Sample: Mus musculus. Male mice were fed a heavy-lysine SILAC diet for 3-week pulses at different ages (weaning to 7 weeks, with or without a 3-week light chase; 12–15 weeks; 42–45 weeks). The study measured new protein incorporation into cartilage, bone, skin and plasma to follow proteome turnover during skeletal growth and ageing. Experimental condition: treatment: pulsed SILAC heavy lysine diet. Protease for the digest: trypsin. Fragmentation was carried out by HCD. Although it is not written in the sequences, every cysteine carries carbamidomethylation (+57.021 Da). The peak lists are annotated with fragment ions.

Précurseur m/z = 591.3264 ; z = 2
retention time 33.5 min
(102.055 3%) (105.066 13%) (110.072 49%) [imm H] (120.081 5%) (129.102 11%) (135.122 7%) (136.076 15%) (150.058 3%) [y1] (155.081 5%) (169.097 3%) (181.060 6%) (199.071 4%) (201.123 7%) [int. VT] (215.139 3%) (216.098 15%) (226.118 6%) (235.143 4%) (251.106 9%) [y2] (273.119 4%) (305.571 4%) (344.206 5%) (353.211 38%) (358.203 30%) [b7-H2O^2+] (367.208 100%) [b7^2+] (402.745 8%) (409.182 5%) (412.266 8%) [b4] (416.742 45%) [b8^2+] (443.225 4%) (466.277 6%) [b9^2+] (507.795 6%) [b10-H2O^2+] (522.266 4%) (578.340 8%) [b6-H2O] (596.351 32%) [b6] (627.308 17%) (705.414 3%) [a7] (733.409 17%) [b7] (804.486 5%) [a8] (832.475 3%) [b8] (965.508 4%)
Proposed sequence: RAALPSHVVTM
Reliability: confident
Runners-up: none
Mods: none | Formula: C51H88N16O14S | Monoisotopic mass: 1180.6387 Da | Precursor mass error: -0.4 ppm | Explained intensity: 63% | Backbone bonds with an ion: 6 of 10 | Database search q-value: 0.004 | Neutral mass: 1180.638 Da